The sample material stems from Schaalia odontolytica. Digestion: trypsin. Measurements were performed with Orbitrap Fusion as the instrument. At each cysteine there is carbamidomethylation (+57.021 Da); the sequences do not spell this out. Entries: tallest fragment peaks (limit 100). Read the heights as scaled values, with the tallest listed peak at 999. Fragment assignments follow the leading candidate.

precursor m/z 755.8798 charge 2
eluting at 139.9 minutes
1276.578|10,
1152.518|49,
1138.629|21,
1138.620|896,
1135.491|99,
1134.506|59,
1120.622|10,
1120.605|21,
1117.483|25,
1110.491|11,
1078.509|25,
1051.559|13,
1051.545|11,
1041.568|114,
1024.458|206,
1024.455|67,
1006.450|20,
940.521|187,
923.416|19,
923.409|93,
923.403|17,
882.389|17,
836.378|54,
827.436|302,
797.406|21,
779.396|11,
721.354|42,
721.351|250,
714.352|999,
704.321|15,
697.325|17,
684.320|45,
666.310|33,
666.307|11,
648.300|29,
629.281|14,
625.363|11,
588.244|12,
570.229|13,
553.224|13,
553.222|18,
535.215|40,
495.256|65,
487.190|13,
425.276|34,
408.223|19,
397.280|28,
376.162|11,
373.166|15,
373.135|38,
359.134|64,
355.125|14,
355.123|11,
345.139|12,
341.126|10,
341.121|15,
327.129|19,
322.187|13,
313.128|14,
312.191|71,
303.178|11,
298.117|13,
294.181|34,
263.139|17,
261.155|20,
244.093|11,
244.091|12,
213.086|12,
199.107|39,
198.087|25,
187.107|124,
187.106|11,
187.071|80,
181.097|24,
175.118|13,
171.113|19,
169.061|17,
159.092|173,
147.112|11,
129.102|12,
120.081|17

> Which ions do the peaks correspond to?
175.118 (y1 +R), 303.178 (y3 +GA), 714.352 (y7), 827.436 (y8 +I), 940.521 (y9 +I), 1041.568 (y10 +T), 1138.620 (y11 +P), 187.071 (b2 +EG), 244.093 (b3 +G), 373.135 (b4 +E), 684.320 (b7 +PTI), 797.406 (b8 +I), 697.325 (y7-NH3), 1120.605 (y11-H2O), 169.061 (b2-H2O), 355.125 (b4-H2O), 553.224 (b6-H2O), 666.310 (b7-H2O), 779.396 (b8-H2O), 345.139 (a4), 171.113 (int(PT-CO)), 181.097 (int(PT-H2O)), 199.107 (int(PT)), 294.181 (int(PTI-H2O)), 312.191 (int(PTI)), 425.276 (int(PTII))

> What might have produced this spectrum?
EGGEPTIIPNAEGAR [very high]

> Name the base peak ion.
The ion observed at m/z 714.352 is y7. It represents the last 7 residues (PNAEGAR), charge 1+.